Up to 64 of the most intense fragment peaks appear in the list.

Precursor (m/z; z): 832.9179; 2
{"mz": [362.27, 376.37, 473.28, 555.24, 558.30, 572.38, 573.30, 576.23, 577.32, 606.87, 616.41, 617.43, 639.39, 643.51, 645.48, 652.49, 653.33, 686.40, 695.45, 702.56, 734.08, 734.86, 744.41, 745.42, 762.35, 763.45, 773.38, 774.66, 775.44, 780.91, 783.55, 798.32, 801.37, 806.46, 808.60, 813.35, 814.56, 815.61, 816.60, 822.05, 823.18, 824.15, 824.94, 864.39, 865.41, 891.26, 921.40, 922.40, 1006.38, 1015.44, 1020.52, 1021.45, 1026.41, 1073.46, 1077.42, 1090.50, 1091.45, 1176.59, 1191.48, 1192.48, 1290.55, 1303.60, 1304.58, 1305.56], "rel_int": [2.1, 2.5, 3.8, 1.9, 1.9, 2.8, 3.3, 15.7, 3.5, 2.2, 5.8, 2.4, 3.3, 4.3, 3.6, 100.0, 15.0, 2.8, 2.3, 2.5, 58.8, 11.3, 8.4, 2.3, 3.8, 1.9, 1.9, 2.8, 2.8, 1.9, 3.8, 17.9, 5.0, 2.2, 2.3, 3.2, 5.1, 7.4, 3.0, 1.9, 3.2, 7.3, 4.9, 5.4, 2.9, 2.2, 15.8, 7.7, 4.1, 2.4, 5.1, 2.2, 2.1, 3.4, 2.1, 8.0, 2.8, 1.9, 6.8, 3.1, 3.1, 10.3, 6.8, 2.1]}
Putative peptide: VVYPGEVGPGAGYGSQK
Estimated probability: 99%
Modifications: none; Calculated mass: 1663.8206 Da; Intensity explained: 52%; Cleavages seen: 6 of 16
Peak labels:
639.39,y6
652.49,y14^2+
734.08,y15^2+
744.41,b7
745.42,b7 isotope
801.37,b8
864.39,y9
865.41,y9 isotope
921.40,y10
922.40,y10 isotope
1020.52,y11
1021.45,y11 isotope
1026.41,b11
1303.60,y14 or b14

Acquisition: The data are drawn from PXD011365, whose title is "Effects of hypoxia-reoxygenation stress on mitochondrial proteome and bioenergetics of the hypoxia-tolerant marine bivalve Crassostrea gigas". The sample derives from Magallana gigas. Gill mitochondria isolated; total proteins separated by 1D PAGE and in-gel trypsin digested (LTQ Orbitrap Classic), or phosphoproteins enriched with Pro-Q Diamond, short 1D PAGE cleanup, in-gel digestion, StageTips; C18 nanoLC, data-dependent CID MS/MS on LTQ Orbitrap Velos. Conditions of this sample: material: gill mitochondria; extract: phosphoprotein-enriched mitochondrial proteins. The digesting enzyme was trypsin. Fragment masses are of low resolution, good to about 0.5 m/z.